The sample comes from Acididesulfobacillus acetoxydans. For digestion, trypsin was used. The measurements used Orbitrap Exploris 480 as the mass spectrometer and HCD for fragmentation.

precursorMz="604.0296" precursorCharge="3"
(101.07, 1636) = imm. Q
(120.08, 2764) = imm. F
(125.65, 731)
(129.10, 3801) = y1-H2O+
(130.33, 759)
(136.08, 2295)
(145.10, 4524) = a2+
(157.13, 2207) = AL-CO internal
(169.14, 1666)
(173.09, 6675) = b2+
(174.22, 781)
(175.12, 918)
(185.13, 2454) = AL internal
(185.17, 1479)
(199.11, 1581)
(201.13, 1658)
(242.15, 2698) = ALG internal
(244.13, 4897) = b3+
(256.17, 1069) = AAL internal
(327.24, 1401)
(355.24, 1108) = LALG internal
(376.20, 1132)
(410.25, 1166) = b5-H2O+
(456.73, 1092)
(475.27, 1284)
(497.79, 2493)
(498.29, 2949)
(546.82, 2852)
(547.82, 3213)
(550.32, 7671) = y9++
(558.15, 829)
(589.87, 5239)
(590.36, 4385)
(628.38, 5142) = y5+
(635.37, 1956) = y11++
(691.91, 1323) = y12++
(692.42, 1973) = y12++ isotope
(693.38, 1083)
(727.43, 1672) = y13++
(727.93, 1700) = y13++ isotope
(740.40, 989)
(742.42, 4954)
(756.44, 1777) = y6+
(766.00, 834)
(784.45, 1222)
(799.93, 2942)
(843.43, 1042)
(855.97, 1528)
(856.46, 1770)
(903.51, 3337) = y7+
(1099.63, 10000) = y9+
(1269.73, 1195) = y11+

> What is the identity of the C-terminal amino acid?
Lysine [K].

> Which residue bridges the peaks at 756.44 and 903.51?
Peak-to-peak difference 147.07; matches phenylalanine (F), residue mass 147.07.

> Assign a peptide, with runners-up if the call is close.
TAALALGLPVFQPERVK
ID confidence: confident, 99%
Alternatives: none found

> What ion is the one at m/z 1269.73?
The peak at m/z 1269.73 comes from y11+, that is, the last 11 residues (GLPVFQPERVK), charge 1+.